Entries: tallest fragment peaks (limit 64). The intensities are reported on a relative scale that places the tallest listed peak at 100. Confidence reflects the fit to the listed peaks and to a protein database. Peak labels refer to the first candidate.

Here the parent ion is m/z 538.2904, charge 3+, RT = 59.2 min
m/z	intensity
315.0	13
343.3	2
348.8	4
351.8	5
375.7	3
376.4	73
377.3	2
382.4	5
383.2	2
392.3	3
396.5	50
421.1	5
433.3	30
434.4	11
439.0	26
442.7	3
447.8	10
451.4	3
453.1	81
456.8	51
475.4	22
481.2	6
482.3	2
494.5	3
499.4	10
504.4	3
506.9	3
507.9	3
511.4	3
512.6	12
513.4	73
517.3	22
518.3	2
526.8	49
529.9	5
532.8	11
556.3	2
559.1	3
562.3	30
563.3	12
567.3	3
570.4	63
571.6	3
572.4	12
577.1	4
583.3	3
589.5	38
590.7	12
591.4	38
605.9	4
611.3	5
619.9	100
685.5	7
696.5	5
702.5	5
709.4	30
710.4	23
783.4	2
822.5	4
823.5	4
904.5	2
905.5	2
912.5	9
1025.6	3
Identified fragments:
y1+ +K[+229.1629] 376.4
y2+ +G 433.3
y3+ +E 562.3
y4+ +F 709.4
y5+ +L 822.5
b2+ +[+229.1629]-NH 481.2
b3++ +M[+15.9949] 315.0
b4++ +Y 396.5
b5+ +L 904.5
b7++ +FE 590.7
b6-H2O++ 517.3
b5++ or a2+ 453.1
y1+ isotope 377.3
y2+ isotope 434.4
b2+ isotope 482.3
y3+ isotope 563.3
Putative IDs:
1. [+229.1629]-NHM[+15.9949]YLFEGK[+229.1629] (confidence 0.99)
Modified residues: a TMT 6/10/11-plex tag on the N-terminus, oxidation on M3 and a TMT 6/10/11-plex tag on K9; Molecular formula: C68[13C]8H115N15[15N]2O19S; Calculated mass: 1611.8485 Da; Precursor error: +0.5 ppm; Organism: Homo sapiens; Neutral mass: 1611.849 Da

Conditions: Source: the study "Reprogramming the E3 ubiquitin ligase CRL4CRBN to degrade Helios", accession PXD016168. Organism: Homo sapiens. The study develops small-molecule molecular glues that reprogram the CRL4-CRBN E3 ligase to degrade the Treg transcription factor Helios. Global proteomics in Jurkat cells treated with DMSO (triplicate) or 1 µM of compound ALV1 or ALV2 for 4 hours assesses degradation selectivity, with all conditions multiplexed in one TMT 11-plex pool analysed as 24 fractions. The sample: run type: fraction series; strain: Jurkat; material: cells; health: T-cell acute lymphoblastic leukemia cell line; time: 4 hours; tmt channels: vehicle (DMSO) x3, ALV1 1 µM, ALV2 1 µM; fraction: 14. Digestion was done with trypsin. Fragmentation by CID; spectra measured on Orbitrap Fusion Lumos. The fragment scans are low resolution (about ±0.5 m/z).